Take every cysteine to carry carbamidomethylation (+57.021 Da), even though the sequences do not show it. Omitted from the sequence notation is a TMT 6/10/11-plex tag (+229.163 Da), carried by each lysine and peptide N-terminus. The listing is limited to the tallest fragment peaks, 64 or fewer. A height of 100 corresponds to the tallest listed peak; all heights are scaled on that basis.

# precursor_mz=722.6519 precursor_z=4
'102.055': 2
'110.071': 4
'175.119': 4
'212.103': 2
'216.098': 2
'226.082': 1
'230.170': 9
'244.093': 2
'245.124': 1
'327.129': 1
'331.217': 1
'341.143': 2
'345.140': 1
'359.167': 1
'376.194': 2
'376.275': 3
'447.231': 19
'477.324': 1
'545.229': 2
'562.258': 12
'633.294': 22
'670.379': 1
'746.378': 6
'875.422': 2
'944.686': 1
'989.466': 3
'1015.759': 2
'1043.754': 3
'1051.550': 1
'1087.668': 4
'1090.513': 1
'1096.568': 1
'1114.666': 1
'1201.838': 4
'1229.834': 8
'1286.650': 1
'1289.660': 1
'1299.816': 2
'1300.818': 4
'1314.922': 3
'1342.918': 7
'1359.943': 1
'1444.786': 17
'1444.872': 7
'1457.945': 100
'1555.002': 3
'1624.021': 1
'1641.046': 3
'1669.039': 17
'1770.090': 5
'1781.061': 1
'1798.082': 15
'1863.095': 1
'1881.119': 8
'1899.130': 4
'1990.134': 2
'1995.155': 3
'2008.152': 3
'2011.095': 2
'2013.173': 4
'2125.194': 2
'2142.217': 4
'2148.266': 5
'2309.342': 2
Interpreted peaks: 175.119 = y_1 +R, 376.194 = y_3 +NS, 447.231 = y_4 +A, 562.258 = y_5 +N[Deamidated], 633.294 = y_6 +A, 746.378 = y_7 +I, 875.422 = y_8 +E, 989.466 = y_9 +N, 1090.513 = y_10 +T, 944.686 = b_2 +KK, 1043.754 = b_3 +V, 1229.834 = b_4 +W, 1342.918 = b_5 +L, 1457.945 = b_6 +D, 1555.002 = b_7 +P, 1669.039 = b_8 +N, 1798.082 = b_9 +E, 1899.130 = b_10 +T, 2013.173 = b_11 +N, 2142.217 = b_12 +E, 245.124 = y_2-NH3, 359.167 = y_3-NH3, 545.229 = y_5-NH3, 1781.061 = b_9-NH3, 1881.119 = b_10-H2O, 1995.155 = b_11-H2O, 2125.194 = b_12-NH3, 1015.759 = a_3, 1201.838 = a_4, 1314.922 = a_5, 1641.046 = a_8, 1770.090 = a_9, 212.103 = internal PN, 216.098 = internal TN, 226.082 = internal NE-H2O, 244.093 = internal NE, 327.129 = internal DPN, 341.143 = internal PNE, 345.140 = internal NET, 102.055 = E immonium, 230.170 = tag ion
Sequence: KKVWLDPNETNEIAN[Deamidated]ANSR 0.99
Formula: C118[13C]12H210N31[15N]3O39
Monoisotopic mass: 2886.5808 Da
Error: -0.8 ppm
Intensity explained: 81%
Cleavages seen: 16 of 18
Species: Homo sapiens
Neutral mass: 2886.578 Da

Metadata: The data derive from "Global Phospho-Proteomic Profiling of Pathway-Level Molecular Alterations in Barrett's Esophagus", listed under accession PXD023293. The material is from Homo sapiens. Sample details: material: esophageal biopsy; multiplexed: Barrett's esophagus, paired adjacent normal and non-Barrett's control biopsies. The protease used was trypsin. Run on Q Exactive HF-X. Fragments with a clear isotope pattern were recalculated as singly charged ions.